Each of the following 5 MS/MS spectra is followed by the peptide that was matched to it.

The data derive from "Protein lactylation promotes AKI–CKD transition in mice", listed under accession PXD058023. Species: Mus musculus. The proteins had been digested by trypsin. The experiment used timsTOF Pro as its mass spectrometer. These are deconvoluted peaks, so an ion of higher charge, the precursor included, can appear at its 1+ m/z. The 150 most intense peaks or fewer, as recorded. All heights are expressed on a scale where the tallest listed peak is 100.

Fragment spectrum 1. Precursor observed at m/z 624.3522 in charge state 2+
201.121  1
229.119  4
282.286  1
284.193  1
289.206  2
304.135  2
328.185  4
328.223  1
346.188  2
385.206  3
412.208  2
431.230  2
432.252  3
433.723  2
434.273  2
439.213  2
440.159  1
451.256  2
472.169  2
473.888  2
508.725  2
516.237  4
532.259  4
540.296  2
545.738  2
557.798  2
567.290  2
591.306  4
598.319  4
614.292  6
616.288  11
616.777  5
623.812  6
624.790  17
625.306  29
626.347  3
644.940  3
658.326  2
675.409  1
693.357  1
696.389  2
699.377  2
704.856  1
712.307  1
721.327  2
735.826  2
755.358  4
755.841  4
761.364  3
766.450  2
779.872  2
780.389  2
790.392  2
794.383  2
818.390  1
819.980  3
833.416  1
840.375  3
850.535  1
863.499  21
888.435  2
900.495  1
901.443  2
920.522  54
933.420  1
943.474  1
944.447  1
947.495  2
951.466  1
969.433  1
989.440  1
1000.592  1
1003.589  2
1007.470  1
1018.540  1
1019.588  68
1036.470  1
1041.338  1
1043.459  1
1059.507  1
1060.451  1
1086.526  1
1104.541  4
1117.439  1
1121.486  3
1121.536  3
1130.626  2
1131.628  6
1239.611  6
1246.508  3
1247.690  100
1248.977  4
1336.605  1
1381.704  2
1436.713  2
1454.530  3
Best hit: VEVGPK[hydroxyisobutyryl]TYIR, 90%
Mods: hydroxyisobutyrylation on K6
Molecular formula: C57H94N14O17
Calculated mass: 1246.6921 Da
Intensity explained: 33%
Source protein: Major vault protein (Mvp, Q9EQK5)
What each peak is: 1019.588 y8, 920.522 y7, 863.499 y6, 328.185 b3, 229.119 b2, 432.252 y6^2+, 385.206 b4, 766.450 y5, 696.389 b6, 1130.626 y9-18, 943.474 b8-17, 201.121 a2

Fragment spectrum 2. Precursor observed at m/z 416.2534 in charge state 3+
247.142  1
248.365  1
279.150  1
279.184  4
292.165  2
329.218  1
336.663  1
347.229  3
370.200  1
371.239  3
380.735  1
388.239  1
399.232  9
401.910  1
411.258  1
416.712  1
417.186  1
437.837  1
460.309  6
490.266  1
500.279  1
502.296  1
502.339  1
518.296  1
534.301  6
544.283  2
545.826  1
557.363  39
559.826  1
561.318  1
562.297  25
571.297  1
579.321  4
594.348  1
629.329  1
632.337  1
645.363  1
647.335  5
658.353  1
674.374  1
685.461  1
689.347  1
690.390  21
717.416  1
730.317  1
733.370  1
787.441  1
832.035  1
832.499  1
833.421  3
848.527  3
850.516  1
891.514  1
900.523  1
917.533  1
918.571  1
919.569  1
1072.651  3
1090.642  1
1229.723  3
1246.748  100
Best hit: RLEYKPIK[Lactyl]K, 85%
Mods: lactylation on K8
Molecular formula: C58H99N15O15
Calculated mass: 1245.7445 Da
Intensity explained: 86%
What each peak is: 1246.748 prec, 557.363 y4, 562.297 b4, 690.390 b5, 399.232 b3, 534.301 a4, 460.309 y3, 279.184 y4^2+, 371.239 a3, 347.229 y2, 1072.651 y8-18, 848.527 y6, 544.283 b4-18, 292.165 internal YK, 787.441 b6, 411.258 internal PIK[Lactyl], 685.461 y5, 545.826 y8^2+, 329.218 y2-18, 502.296 internal YKPI, 1090.642 y8, 900.523 b7

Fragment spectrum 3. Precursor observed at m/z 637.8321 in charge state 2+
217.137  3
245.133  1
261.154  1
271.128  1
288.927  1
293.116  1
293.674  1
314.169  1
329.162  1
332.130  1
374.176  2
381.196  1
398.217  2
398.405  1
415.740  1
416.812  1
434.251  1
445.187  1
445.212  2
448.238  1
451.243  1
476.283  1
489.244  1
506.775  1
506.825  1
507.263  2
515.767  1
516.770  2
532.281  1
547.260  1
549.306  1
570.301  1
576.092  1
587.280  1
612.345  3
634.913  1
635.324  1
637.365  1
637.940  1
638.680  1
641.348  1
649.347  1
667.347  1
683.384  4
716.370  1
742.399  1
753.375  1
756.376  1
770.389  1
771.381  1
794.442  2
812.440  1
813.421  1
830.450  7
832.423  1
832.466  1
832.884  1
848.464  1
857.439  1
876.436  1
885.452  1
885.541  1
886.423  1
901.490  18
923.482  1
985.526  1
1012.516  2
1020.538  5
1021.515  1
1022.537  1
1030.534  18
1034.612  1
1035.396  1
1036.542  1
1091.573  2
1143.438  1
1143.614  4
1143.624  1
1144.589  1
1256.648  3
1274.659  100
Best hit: MLEAFAK[hydroxyisobutyryl]HNK, 90%
Mods: hydroxyisobutyrylation on K7
Molecular formula: C57H91N15O16S
Calculated mass: 1273.6489 Da
Intensity explained: 79%
Source protein: Peroxisomal carnitine O-octanoyltransferase (Crot, Q9DC50)
What each peak is: 1274.659 prec, 1030.534 y8, 901.490 y7, 830.450 y6, 1143.614 y9, 683.384 y5, 217.137 a2, 612.345 y4, 1012.516 y8-18, 398.217 y3, 507.263 y8-17^2+, 445.212 b4, 374.176 b3, 314.169 internal LEA, 451.243 y7^2+, 245.133 b2, 515.767 y8^2+, 813.421 y6-17, 570.301 internal FAK[hydroxyisobutyryl]H, 261.154 y2

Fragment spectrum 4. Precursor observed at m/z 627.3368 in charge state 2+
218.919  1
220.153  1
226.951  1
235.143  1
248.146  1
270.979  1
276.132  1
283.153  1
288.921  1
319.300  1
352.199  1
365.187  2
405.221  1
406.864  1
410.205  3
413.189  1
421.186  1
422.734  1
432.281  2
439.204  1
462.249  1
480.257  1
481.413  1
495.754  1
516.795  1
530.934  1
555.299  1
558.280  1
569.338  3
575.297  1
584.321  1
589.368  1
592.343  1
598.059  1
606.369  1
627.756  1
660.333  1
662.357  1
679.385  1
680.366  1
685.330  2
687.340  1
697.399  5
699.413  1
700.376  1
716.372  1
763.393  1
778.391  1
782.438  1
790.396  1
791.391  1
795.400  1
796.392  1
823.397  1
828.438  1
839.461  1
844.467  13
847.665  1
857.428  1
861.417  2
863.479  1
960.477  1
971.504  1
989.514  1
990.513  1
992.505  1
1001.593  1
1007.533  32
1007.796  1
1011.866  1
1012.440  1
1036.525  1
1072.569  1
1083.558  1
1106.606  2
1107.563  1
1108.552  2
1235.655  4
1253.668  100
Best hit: FVYFQHK[hydroxyisobutyryl]AK, 85%
Mods: hydroxyisobutyrylation on K7
Molecular formula: C62H88N14O14
Calculated mass: 1252.6604 Da
Intensity explained: 80%
Source protein: F-box only protein 50 (Nccrp1, G3X9C2)
What each peak is: 1253.668 prec, 1007.533 y7, 844.467 y6, 697.399 y5, 569.338 y4, 410.205 b3, 432.281 y3, 1106.606 y8, 685.330 b5, 990.513 y7-17, 680.366 y5-17, 495.754 y7-17^2+, 480.257 internal QHK[hydroxyisobutyryl], 422.734 y6^2+, 1036.525 b7, 1107.563 b8

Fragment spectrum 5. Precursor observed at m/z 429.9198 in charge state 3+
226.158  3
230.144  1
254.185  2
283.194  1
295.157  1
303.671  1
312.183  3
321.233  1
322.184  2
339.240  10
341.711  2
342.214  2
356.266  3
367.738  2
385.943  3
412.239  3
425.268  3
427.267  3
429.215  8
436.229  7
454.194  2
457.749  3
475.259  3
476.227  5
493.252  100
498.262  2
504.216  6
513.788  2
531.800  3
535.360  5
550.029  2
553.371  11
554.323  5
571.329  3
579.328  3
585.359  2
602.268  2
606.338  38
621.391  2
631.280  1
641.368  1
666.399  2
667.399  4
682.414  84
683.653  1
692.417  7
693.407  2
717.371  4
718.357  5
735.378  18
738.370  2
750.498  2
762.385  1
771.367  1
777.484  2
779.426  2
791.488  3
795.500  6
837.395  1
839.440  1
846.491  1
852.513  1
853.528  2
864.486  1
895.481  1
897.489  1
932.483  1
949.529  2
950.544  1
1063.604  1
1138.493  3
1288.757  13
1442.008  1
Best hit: KPLK[hydroxyisobutyryl]ELGNFR, 90%
Mods: hydroxyisobutyrylation on K4
Molecular formula: C59H98N16O16
Calculated mass: 1286.7347 Da
Intensity explained: 74%
Source protein: F-box only protein 50 (Nccrp1, G3X9C2)
What each peak is: 493.252 y4, 682.414 b5, 606.338 y5, 735.378 y6, 553.371 b4, 339.240 b3, 436.229 y3, 795.500 b6, 718.357 y6-17, 554.323 internal PLK[hydroxyisobutyryl]E, 476.227 y4-17, 535.360 b4-18, 717.371 y6-18, 667.399 internal PLK[hydroxyisobutyryl]EL, 475.259 y7^2+, 531.800 y8^2+, 571.329 y9-18^2+, 226.158 b2, 322.184 y2, 777.484 b6-18, 341.711 b5^2+, 321.233 b3-18, 295.157 y5-17^2+, 303.671 y5^2+, 932.483 y7-17, 852.513 b7